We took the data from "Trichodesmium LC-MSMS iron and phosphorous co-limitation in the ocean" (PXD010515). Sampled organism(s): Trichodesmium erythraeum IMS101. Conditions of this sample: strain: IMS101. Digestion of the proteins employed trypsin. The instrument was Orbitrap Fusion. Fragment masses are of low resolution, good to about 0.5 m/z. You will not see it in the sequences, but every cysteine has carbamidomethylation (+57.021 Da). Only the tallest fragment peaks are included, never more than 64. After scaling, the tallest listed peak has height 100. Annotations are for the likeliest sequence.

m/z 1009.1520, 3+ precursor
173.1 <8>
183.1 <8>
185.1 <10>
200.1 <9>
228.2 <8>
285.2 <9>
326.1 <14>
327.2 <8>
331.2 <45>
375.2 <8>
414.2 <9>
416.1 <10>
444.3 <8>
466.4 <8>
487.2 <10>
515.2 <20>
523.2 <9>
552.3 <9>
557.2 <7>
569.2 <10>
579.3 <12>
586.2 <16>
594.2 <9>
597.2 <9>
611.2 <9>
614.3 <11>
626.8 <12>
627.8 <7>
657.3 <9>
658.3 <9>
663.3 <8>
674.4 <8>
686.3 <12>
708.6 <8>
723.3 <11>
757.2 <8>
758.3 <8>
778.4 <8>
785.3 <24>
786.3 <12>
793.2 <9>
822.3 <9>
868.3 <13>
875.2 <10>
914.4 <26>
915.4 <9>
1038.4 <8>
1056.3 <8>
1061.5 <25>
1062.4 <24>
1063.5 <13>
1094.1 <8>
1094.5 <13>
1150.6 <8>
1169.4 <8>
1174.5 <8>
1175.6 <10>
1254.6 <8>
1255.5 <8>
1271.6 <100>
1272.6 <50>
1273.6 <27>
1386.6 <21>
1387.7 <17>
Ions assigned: 200.1 a_2, 228.2 b_2, 375.2 b_3, 523.2 y_4, 586.2 b_5-17, 657.3 b_6-17, 674.4 b_6, 686.3 y_5, 785.3 y_6, 786.3 y_6 iso1, 914.4 y_7, 915.4 y_7 iso1, 1038.4 b_9-17, 1056.3 b_19^2+, 1061.5 y_8, 1094.1 y_19-18^2+, 1150.6 b_10-18, 1174.5 y_9, 1254.6 y_10-17, 1271.6 y_10, 1272.6 y_10 iso1, 1386.6 y_11, 1387.7 y_11 iso1
Best match: NLFNNAM[Oxidation]SFLTAEAVDPLFEVYNFSR 90%
Modifications: oxidation on M7; Formula: C138H201N33O42S; Monoisotopic mass: 3024.4328 Da; Precursor error: +0.5 ppm; Matched intensity: 47%; Protein match: Hydroxyneurosporene-O-methyltransferase (Tery_2966, Q110F0); Species: Trichodesmium erythraeum; Precursor neutral mass: 3024.434 Da